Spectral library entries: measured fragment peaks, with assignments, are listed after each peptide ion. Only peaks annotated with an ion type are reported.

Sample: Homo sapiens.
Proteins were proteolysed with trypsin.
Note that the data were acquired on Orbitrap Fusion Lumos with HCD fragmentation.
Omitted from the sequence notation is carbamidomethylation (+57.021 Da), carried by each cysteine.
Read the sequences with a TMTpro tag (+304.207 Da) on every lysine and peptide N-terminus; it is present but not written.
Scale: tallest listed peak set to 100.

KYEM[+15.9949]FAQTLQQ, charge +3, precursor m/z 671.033
120.0809;27 (imm(F))
147.0765;33 (y1)
257.1245;85 (y2-H2O)
258.1086;47 (y2-NH3)
275.1349;14 (y2)
305.2145;8 (tag ion)
369.2622;11 (b1(2+))
450.7937;20 (b2(2+))
515.3154;39 (b3(2+))
588.8327;74 (b4(2+))
662.3670;78 (b5(2+))
697.8857;100 (b6(2+))
761.9146;65 (b7(2+))
803.4329;60 (b8-H2O(2+))
812.4384;30 (b8(2+))
Reliability: 99%

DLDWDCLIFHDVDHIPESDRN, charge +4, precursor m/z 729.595
110.0712;38 (imm(H))
159.0914;15 (imm(W))
253.0928;5 (internal-HD)
272.1351;4 (y2-NH3)
285.1339;5 (internal-FH)
289.1614;8 (y2)
302.1132;3 (internal-DW)
350.6476;3 (y6-NH3(2+))
359.1613;17 (y6(2+))
400.1608;4 (internal-FHD)
420.2411;10 (b1)
467.1880;12 (internal-HDVD)
491.2203;14 (y4)
533.3248;6 (b2)
585.2618;6 (internal-PESDR)
620.2622;8 (y5)
648.3519;34 (b3)
695.9948;3 (b14(3+))
696.3273;4 (b14(3+) isotope)
699.3061;3 (y6-H2O)
700.2897;17 (y6-NH3)
717.3157;100 (y6)
790.8575;4 (y13(2+))
791.3584;5 (y13(2+) isotope)
810.3964;3 (b10(2+))
830.3992;4 (y7)
834.4306;7 (b4)
847.3997;4 (y14(2+))
867.9089;10 (b11(2+))
917.4443;5 (b12(2+))
949.4581;18 (b5)
967.4566;6 (y8)
974.9561;37 (b13(2+))
975.4579;50 (b13(2+) isotope)
1043.4861;5 (b14(2+))
1043.9869;7 (b14(2+) isotope)
1082.4878;5 (y9)
1109.4896;10 (b6)
1222.5740;10 (b7)
1296.5737;3 (y11)
1335.6566;9 (b8)
1482.7247;3 (b9)
1483.7278;3 (b9 isotope)
Reliability: 99%